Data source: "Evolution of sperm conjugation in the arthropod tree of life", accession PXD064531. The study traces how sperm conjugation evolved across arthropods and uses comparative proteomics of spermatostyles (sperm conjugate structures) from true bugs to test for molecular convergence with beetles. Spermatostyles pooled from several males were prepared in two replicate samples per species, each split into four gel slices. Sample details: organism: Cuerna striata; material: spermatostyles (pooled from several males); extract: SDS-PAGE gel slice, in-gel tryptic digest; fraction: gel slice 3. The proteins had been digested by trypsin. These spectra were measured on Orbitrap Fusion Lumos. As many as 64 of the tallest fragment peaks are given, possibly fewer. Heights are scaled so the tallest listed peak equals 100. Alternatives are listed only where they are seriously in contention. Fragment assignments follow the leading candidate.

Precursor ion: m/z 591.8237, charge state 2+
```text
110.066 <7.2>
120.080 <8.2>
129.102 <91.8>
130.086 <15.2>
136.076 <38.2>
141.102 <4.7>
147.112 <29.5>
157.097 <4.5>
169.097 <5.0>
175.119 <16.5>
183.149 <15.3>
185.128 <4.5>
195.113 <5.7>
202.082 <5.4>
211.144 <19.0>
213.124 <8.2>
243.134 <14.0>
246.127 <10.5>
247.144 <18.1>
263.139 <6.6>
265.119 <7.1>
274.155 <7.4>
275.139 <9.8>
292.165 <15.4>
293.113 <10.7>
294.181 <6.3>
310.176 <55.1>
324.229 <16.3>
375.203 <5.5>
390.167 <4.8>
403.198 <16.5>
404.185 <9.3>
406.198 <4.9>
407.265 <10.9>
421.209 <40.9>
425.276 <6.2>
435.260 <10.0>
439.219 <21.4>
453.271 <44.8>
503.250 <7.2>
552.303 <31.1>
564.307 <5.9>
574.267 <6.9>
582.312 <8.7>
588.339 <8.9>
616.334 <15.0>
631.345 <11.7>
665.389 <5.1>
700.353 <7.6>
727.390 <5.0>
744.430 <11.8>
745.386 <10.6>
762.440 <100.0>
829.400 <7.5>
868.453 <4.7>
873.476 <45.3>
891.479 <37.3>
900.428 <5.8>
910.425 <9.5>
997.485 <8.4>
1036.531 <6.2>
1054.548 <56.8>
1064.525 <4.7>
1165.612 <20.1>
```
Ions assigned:
  147.112 y1
  310.176 y2
  439.219 y3
  552.303 y4
  665.389 y5
  762.440 y6
  891.479 y7
  1054.548 y8
  292.165 b2
  421.209 b3
  631.345 b5
  744.430 b6
  873.476 b7
  1036.531 b8
  129.102 y1-H2O
  130.086 y1-NH3
  274.155 b2-H2O
  275.139 b2-NH3
  403.198 b3-H2O
  404.185 b3-NH3
  183.149 PI-CO internal
  211.144 PI internal
  243.134 LE internal
  265.119 YE-CO internal
  293.113 YE internal
  324.229 PIL internal
  390.167 YEP internal
  406.198 LEY internal
  453.271 EPIL internal
  503.250 YEPI internal
  616.334 PILEY internal
  136.076 Y immonium
Top candidate: KYEPILEYK
Estimated confidence: near certain
Alternative assignments: none in contention
Modified residues: none | Molecular formula: C57H87N11O16 | Calculated monoisotopic mass: 1181.6332 Da | Mass error: -0.3 ppm | Share of listed intensity explained: 76% | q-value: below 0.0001 | Residues whose order the peaks leave open: none